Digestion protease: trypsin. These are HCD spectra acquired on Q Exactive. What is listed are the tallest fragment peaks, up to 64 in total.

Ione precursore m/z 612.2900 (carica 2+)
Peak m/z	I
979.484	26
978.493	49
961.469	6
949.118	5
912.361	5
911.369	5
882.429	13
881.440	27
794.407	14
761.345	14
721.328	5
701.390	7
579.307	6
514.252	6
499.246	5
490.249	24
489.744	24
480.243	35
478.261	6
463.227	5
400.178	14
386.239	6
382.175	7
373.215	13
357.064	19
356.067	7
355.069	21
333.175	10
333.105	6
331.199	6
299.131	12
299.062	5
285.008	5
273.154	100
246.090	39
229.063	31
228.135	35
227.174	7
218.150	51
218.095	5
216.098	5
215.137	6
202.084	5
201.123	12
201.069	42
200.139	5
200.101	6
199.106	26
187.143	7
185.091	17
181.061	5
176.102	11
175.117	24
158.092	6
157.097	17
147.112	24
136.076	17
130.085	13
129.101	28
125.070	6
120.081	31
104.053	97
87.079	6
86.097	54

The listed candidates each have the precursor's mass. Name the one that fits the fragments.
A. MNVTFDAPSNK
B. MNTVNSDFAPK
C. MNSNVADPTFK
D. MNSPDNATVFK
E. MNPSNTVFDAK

E
Matches among the b and y ions: 4 for A, 4 for B, 4 for C, 5 for D and 10 for E.

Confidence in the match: 99%
Fragment assignments: 147.112 -> y1; 218.150 -> y2; 333.175 -> y3; 480.243 -> y4; 579.307 -> y5; 794.407 -> y7; 881.440 -> y8; 978.493 -> y9; 489.744 -> y9²⁺; 246.090 -> b2; 129.101 -> y1-H2O; 130.085 -> y1-NH3; 200.139 -> y2-H2O; 201.123 -> y2-NH3; 463.227 -> y4-NH3; 961.469 -> y9-NH3; 229.063 -> b2-NH3; 218.095 -> a2; 157.097 -> internal PS-CO; 185.091 -> internal PS; 216.098 -> internal NT; 400.178 -> internal PSNT; 499.246 -> internal PSNTV; 104.053 -> imm(M); 120.081 -> imm(F); 490.249 -> y9²⁺ iso1